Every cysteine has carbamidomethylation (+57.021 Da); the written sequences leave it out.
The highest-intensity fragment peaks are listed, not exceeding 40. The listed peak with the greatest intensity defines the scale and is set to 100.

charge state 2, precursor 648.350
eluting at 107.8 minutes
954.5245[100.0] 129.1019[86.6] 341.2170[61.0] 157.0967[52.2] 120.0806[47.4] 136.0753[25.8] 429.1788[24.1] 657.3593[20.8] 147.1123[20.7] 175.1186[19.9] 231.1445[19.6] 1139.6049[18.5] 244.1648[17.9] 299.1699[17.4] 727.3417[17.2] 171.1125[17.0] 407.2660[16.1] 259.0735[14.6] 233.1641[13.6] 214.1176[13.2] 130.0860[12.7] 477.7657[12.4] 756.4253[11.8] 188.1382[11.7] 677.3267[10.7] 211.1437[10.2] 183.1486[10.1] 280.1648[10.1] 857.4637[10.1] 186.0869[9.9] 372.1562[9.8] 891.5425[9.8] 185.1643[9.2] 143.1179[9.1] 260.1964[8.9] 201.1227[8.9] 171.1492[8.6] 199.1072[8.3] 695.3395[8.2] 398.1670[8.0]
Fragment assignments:
147.1123  y(1)
260.1964  y(2)
407.2660  y(3)
657.3593  y(5)
756.4253  y(6)
954.5245  y(8)
477.7657  y(8)^2
1139.6049  y(10)
157.0967  b(1)
214.1176  b(2)
130.0860  y(1)-NH3
129.1019  a(1)
171.1125  internal PT-CO
186.0869  internal GQ
199.1072  internal PT
201.1227  internal TV
398.1670  internal SYF
695.3395  internal PTVSYF
120.0806  immonium F
136.0753  immonium Y
Suggested sequence: (carb)-IGQPTVSYFLK (confidence 0.99)
Elemental formula: C61H94N14O17; Monoisotopic mass: 1294.6921 Da

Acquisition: The biological material was derived from Homo sapiens. Experimental condition: run type: fraction series; strain: HEK293; material: cells; dose: 1 mg peptide; fraction: 04. Proteins were subjected to digestion with trypsin. MS2 fragmentation method: HCD.